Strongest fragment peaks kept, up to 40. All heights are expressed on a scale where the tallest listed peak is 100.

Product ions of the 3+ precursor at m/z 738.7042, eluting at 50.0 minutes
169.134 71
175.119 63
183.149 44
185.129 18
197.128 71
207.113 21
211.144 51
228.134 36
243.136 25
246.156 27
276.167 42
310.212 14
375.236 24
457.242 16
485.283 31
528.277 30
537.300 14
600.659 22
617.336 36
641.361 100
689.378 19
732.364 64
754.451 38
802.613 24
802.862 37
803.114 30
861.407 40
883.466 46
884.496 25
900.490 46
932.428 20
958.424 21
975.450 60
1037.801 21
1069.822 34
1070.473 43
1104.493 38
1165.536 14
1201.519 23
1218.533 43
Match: NKDVAIIELNENEDNQVTR [very high, 99%]
Mods: none
Elemental formula: C91H152N28O36
Calculated monoisotopic mass: 2213.0924 Da
Precursor error: -0.7 ppm
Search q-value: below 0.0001
Protein match: Bromodomain adjacent to zinc finger domain protein 2B (Baz2b, A2AUY4)
Protein positions: 1682-1700
Peak labels:
169.134 71 unassigned
175.119 63 y1
183.149 44 unassigned
185.129 18 int(AI)
197.128 71 unassigned
207.113 21 unassigned
211.144 51 unassigned
228.134 36 int(LN)
243.136 25 int(IE)
246.156 27 unassigned
276.167 42 y2
310.212 14 unassigned
375.236 24 y3
457.242 16 b4
485.283 31 y4-H2O
528.277 30 b5
537.300 14 unassigned
600.659 22 unassigned
617.336 36 y5
641.361 100 b6
689.378 19 unassigned
732.364 64 y6
754.451 38 b7
802.613 24 unassigned
802.862 37 unassigned
803.114 30 unassigned
861.407 40 y7
883.466 46 unassigned
884.496 25 unassigned
900.490 46 unassigned
932.428 20 unassigned
958.424 21 y8-NH3
975.450 60 y8
1037.801 21 unassigned
1069.822 34 unassigned
1070.473 43 unassigned
1104.493 38 y9
1165.536 14 unassigned
1201.519 23 y10-NH3
1218.533 43 y10

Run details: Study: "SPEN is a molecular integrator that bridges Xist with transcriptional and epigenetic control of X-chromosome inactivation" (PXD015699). Taxonomy: Mus musculus. Conditions of this sample: material: nuclear extract; extract: GFP-trap immunoprecipitate. The proteins were cleaved with trypsin. Setup: Q Exactive HF-X, HCD.